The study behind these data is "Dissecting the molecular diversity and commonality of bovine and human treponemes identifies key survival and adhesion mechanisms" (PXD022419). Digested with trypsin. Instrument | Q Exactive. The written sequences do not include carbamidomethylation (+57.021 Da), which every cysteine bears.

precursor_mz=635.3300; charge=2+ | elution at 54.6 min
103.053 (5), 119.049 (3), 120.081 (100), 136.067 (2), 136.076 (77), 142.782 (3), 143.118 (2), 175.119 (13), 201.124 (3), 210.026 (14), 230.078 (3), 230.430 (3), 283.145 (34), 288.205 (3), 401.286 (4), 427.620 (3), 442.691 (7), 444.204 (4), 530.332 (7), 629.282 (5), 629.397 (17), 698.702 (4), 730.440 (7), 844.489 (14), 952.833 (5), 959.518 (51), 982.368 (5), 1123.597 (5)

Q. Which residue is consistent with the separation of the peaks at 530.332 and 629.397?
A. Taking the difference yields 99.065, in agreement with valine (V), residue mass 99.068.

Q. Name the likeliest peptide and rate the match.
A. FYDNTVELLR
Reliability: high, 99%

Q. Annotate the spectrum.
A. 120.08 = immonium F | 136.08 = immonium Y | 175.12 = y1 | 201.12 = internal-TV | 230.08 = internal-DN | 283.15 = a2 | 288.21 = y2 | 401.29 = y3 | 530.33 = y4 | 629.40 = y5 | 730.44 = y6 | 844.49 = y7 | 959.52 = y8